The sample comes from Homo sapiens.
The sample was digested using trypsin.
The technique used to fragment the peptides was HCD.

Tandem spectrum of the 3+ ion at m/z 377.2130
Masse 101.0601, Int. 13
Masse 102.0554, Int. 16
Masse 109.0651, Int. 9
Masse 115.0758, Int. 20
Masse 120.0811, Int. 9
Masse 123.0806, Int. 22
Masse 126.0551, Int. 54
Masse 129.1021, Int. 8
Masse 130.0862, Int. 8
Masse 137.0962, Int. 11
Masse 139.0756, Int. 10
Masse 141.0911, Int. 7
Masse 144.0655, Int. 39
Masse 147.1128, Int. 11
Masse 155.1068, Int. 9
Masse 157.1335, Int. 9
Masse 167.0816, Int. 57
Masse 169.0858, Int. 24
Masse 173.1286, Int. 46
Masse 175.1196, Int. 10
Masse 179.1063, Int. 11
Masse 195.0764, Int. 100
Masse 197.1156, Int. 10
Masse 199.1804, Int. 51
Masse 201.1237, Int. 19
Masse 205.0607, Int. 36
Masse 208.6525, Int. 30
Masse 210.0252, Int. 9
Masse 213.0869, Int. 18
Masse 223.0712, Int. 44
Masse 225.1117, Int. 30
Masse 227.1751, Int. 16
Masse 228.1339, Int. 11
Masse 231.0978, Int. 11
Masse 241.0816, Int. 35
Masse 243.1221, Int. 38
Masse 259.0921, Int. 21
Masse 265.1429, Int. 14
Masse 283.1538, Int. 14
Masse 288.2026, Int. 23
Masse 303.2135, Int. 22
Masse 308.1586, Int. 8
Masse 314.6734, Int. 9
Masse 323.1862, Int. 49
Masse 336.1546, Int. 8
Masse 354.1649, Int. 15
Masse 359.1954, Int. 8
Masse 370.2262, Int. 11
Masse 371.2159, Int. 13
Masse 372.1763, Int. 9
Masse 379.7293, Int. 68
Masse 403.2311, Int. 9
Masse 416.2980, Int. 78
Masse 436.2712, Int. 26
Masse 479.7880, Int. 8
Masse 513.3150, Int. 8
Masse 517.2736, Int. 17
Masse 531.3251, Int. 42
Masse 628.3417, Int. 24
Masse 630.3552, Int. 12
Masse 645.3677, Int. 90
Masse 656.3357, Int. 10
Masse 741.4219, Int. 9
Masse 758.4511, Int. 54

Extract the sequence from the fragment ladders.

Precursor neutral mass is 1128.617 Da (m/z 377.2130, charge state 3+).

For the y series, read from the C-terminus and start from water plus a proton (19.018):
y1 147.1128: +128.0950 = K
y2 303.2135: +156.1007 = R
y3 416.2980: +113.0845 = L/I
y4 531.3251: +115.0271 = D
y5 645.3677: +114.0426 = N
y6 758.4511: +113.0834 = L/I
Delta mass, final y ion to intact peptide (MH+): 371.17 = a gap, left open

b series (read from the N-terminus; start 1.007, a proton):
b2 259.0921: +258.0848 = a mass that would fit E + E
b3 372.1763: +113.0842 = L/I

From these steps alone: [gap 258.0848]LLNDLRK. L stands for leucine or isoleucine, which have the same mass.

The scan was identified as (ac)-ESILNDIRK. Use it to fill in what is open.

(ac)-ES weighs 258.085, for the gap of 258.0848.
Total: 1128.614 Da calculated, 1128.617 Da from the precursor.

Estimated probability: 0.99
Labelled peaks: y1 (147.1128), y2 (303.2135), y3 (416.2980), y3(2+) (208.6525), y4 (531.3251), y5 (645.3677), y5(2+) (323.1862), y6 (758.4511), y6(2+) (379.7293), y7(2+) (436.2712), y8(2+) (479.7880), b2 (259.0921), b3 (372.1763), y1-18 (129.1021), y1-17 (130.0862), y4-18 (513.3150), y5-17 (628.3417), y5-17(2+) (314.6734), y6-17 (741.4219), y6-17(2+) (371.2159), b2-18 (241.0816), b3-18 (354.1649), a1 (144.0655), a2 (231.0978), internal-SI-28 (173.1286), internal-IL-28 (199.1804), internal-SI (201.1237), internal-IL (227.1751), internal-LN (228.1339), Imm-E (102.0554)